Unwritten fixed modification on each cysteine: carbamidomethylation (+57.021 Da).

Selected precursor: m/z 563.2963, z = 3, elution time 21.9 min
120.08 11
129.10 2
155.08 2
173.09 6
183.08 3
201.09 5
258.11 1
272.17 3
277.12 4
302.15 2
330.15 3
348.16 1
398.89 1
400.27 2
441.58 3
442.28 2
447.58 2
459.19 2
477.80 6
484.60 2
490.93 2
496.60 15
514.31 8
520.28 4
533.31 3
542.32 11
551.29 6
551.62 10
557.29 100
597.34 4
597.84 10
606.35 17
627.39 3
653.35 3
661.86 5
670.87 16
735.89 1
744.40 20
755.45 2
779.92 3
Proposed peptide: EAFEQEAKQINKPR
Certainty: 99%
Mods: none
Molecular formula: C73H118N22O24
Precursor error: -1.1 ppm
Explained intensity: 89%
Neutral mass: 1686.867 Da
Stretches of unproven order: P13-R14
Assigned peaks: {"p-H2O 3+": 557.29, "y12 2+": 744.40, "y10 2+": 606.35, "y11 2+": 670.87, "y12 3+": 496.60, "y9 2+": 542.32, "immonium F": 120.08, "y10-NH3 2+": 597.84, "y4": 514.31, "y8 2+": 477.80, "a2": 173.09, "b2": 201.09, "y11-H2O 2+": 661.86, "internal FE": 277.12, "y13 3+": 520.28, "y10-H2O 2+": 597.34, "b3-H2O": 330.15, "b2-H2O": 183.08, "y5": 627.39, "y9-H2O 2+": 533.31, "y13 2+": 779.92, "y2": 272.17, "y7 2+": 442.28, "y6": 755.45, "b4-H2O": 459.19, "y11 3+": 447.58, "y3": 400.27, "y12-NH3 2+": 735.89, "internal EQ": 258.11, "b3": 348.16}

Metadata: Peptides were fragmented with HCD. Source: synthetic peptides.